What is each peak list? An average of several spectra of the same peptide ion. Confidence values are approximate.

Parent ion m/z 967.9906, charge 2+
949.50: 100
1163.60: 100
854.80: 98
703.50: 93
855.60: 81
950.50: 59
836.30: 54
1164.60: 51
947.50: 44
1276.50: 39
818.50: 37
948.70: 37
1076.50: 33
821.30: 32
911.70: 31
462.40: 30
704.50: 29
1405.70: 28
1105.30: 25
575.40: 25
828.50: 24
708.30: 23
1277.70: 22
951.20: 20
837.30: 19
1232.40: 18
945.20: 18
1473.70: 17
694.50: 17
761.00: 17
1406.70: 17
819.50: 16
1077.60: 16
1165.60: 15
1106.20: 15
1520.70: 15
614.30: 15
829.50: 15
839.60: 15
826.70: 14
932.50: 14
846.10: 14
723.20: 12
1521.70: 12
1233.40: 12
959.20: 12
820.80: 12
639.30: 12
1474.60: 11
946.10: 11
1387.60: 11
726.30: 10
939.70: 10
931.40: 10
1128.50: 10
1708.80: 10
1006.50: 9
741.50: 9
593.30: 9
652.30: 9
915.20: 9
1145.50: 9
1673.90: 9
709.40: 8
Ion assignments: 462.40: y4 | 575.40: y5 | 703.50: y6 | 818.50: y7 | 947.50: y8 | 1076.50: y9 | 1163.60: y10 | 1276.50: y11 | 1405.70: y12 | 1520.70: y13 | 761.00: y13++ | 826.70: y14++ | 1708.80: y15 | 854.80: y15++ | 911.70: y16++ | 1232.40: b11 | 1473.70: b13 | 1673.90: b15 | 694.50: y12-H2O++ | 846.10: y15-H2O++ | 959.20: parent-H2O++ | 704.50: y6 isotope | 819.50: y7 isotope | 1077.60: y9 isotope | 1164.60: y10 isotope | 1233.40: b11 isotope | 1277.70: y11 isotope | 1406.70: y12 isotope | 1474.60: b13 isotope | 1521.70: y13 isotope
Hits:
* ILGMDELSEEDKLTVSR (99%)
Theoretical neutral mass: 1933.9667 Da; Intensity explained: 55%; Bond coverage: 14 of 16; Protein match: ATP synthase F(1) complex catalytic subunit beta, mitochondrial (Atp5f1b, P10719); Location: 440-456; Protein's organism: Rattus norvegicus; Order not fixed by the main ion series: T14-V15, S16-R17

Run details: Taxon: Rattus norvegicus. The method of fragmentation was CID. Fragments were measured at unit resolution, so match them within 0.5 m/z.